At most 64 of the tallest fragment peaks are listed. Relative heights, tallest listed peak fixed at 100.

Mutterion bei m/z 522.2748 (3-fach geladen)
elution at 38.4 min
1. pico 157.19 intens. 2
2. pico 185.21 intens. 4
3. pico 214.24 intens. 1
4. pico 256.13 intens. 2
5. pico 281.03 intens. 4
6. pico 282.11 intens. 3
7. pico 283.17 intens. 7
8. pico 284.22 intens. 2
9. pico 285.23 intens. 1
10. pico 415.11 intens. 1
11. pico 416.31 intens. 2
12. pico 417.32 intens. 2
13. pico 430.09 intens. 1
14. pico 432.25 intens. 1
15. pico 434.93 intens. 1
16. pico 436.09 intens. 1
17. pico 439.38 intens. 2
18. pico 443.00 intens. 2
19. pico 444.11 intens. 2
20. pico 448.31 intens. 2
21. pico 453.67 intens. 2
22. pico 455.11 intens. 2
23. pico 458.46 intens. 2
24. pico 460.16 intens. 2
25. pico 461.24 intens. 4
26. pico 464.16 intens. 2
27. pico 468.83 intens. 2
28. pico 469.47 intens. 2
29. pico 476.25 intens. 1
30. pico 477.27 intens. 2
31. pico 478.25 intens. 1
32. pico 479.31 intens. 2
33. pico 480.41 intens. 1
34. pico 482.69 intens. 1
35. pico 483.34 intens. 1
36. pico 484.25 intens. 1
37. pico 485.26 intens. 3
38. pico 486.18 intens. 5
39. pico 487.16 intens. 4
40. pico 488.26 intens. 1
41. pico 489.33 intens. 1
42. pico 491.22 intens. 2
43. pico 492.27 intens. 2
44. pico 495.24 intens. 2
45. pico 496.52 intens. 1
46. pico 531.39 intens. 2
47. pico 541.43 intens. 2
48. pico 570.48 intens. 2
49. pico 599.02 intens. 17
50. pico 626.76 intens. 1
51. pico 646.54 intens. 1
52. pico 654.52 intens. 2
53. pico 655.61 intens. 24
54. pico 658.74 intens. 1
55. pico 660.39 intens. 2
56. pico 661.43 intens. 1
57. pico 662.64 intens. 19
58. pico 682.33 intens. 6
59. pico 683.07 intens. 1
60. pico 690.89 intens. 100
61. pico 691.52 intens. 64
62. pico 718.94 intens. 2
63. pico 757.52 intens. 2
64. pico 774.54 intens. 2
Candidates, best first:
1. ALAIDH[+57.0215]LNEDQLR (moderate, 70%)
Annotation:
1. pico 157.19 intens. 2 = none
2. pico 185.21 intens. 4 = b2
3. pico 214.24 intens. 1 = none
4. pico 256.13 intens. 2 = none
5. pico 281.03 intens. 4 = none
6. pico 282.11 intens. 3 = none
7. pico 283.17 intens. 7 = none
8. pico 284.22 intens. 2 = none
9. pico 285.23 intens. 1 = none
10. pico 415.11 intens. 1 = none
11. pico 416.31 intens. 2 = y3
12. pico 417.32 intens. 2 = none
13. pico 430.09 intens. 1 = none
14. pico 432.25 intens. 1 = none
15. pico 434.93 intens. 1 = none
16. pico 436.09 intens. 1 = none
17. pico 439.38 intens. 2 = none
18. pico 443.00 intens. 2 = none
19. pico 444.11 intens. 2 = none
20. pico 448.31 intens. 2 = none
21. pico 453.67 intens. 2 = none
22. pico 455.11 intens. 2 = none
23. pico 458.46 intens. 2 = none
24. pico 460.16 intens. 2 = none
25. pico 461.24 intens. 4 = none
26. pico 464.16 intens. 2 = none
27. pico 468.83 intens. 2 = none
28. pico 469.47 intens. 2 = none
29. pico 476.25 intens. 1 = none
30. pico 477.27 intens. 2 = none
31. pico 478.25 intens. 1 = none
32. pico 479.31 intens. 2 = none
33. pico 480.41 intens. 1 = none
34. pico 482.69 intens. 1 = none
35. pico 483.34 intens. 1 = none
36. pico 484.25 intens. 1 = none
37. pico 485.26 intens. 3 = none
38. pico 486.18 intens. 5 = none
39. pico 487.16 intens. 4 = none
40. pico 488.26 intens. 1 = none
41. pico 489.33 intens. 1 = none
42. pico 491.22 intens. 2 = none
43. pico 492.27 intens. 2 = none
44. pico 495.24 intens. 2 = none
45. pico 496.52 intens. 1 = none
46. pico 531.39 intens. 2 = none
47. pico 541.43 intens. 2 = y8^2
48. pico 570.48 intens. 2 = none
49. pico 599.02 intens. 17 = y9^2
50. pico 626.76 intens. 1 = none
51. pico 646.54 intens. 1 = none
52. pico 654.52 intens. 2 = none
53. pico 655.61 intens. 24 = y10^2
54. pico 658.74 intens. 1 = none
55. pico 660.39 intens. 2 = none
56. pico 661.43 intens. 1 = none
57. pico 662.64 intens. 19 = none
58. pico 682.33 intens. 6 = none
59. pico 683.07 intens. 1 = none
60. pico 690.89 intens. 100 = y11^2
61. pico 691.52 intens. 64 = none
62. pico 718.94 intens. 2 = none
63. pico 757.52 intens. 2 = none
64. pico 774.54 intens. 2 = none

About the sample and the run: The sample was obtained from Mus musculus. Sample details: material: heart ventricle lysate; treatment: no antibody (beads only). Enzyme used for proteolysis: trypsin. The spectra come from LTQ Orbitrap Discovery, and fragmentation was by CID. Fragment masses are of low resolution, good to about 0.5 m/z.